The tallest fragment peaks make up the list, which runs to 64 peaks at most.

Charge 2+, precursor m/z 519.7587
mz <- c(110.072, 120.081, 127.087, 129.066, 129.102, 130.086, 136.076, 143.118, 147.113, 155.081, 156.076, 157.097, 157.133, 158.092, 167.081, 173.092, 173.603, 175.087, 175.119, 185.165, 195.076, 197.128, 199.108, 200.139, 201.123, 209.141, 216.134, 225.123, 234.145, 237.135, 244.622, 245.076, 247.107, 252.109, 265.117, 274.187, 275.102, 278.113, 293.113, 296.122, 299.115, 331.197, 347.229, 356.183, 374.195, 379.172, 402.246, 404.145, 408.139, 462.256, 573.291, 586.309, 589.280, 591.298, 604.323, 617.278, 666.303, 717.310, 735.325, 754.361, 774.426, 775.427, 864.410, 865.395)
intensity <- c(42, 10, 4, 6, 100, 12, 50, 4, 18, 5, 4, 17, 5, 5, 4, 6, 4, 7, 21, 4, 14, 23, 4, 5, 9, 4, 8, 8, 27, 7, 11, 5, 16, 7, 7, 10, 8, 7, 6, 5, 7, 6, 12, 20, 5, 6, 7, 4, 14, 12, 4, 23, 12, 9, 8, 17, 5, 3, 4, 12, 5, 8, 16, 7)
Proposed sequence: GVQYEDISK
ID confidence: secure, 99%
Monoisotopic mass: 1037.5029 Da | Matched intensity: 47% | Bonds covered: 7 of 8 | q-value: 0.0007 | From protein: DNA/RNA-binding protein KIN17 (LOC118278526, A0A2H1VG81) | Residues: 374-382 | Precursor neutral mass: 1037.503 Da
Fragment assignments: 129.102 a2, 136.076 Y immonium, 234.145 y2, 147.113 y1, 157.097 b2, 864.410 y7-H2O, 408.139 internal YED, 754.361 y6, 347.229 y3, 130.086 y1-NH3, 462.256 y4, 591.298 y5, 201.123 internal IS, 216.134 y2-H2O, 275.102 internal YE-H2O, 865.395 y7-NH3, 265.117 internal YE-CO, 293.113 internal YE, 245.076 internal ED, 573.291 y5-H2O

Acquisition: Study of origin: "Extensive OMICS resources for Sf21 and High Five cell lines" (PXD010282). Species in the dataset: Spodoptera frugiperda and Trichoplusia ni. Recorded for this sample: strain: Sf21; material: cells; extract: tryptic peptides, high pH reversed-phase prefractionated; method: MaxQuant Andromeda peak list, HCD FTMS. The peptides come from proteins digested with trypsin. Fragments with a clear isotope pattern were recalculated as singly charged ions.